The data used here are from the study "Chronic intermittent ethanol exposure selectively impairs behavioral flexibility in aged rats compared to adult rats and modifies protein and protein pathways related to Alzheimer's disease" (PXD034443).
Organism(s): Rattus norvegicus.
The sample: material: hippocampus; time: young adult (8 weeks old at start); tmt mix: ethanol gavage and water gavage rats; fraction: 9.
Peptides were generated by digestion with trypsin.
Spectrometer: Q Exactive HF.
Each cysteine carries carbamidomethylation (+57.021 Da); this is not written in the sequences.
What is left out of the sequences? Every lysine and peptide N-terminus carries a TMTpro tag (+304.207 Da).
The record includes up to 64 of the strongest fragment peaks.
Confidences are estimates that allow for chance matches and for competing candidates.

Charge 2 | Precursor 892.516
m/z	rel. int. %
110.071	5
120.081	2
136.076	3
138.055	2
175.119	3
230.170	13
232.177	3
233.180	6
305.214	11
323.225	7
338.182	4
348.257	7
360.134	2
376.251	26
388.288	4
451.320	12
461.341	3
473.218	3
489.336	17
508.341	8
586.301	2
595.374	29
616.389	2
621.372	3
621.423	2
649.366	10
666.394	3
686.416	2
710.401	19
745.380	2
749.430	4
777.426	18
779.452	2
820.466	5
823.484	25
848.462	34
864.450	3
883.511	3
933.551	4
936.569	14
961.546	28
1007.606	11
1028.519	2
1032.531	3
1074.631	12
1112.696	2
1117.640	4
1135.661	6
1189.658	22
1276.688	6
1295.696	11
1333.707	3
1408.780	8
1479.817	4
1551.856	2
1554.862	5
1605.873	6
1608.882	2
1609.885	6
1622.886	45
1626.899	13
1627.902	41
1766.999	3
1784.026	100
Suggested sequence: AICQAILDSGK [very strong]
Modifications: only the fixed ones; Elemental formula: C65[13C]14H136N16[15N]4O23S; Theoretical neutral mass: 1783.0159 Da; Share of listed intensity explained: 69%; Backbone bonds with an ion: 10 of 10; Source protein: LanC-like protein 3 (Lancl3, D3ZG98); Measured neutral mass: 1783.017 Da; Residues the ladder does not order: none
Peak identities:
parent	1784.026
b5	848.462
y3	595.374
b6	961.546
b1	376.251
y5	823.484
b8	1189.658
y4	710.401
b4	777.426
b2	489.336
y6	936.569
y1	451.320
b7	1074.631
y9	1295.696
y7	1007.606
tag ion	305.214
b3	649.366
y2	508.341
y10	1408.780
a1	348.257
b9	1276.688
y8	1135.661
a5	820.466
a6	933.551
a4	749.430
int(ICQA)	473.218
b10	1333.707
a3	621.372
a2	461.341
parent-18^2+	883.511
int(CQA)	360.134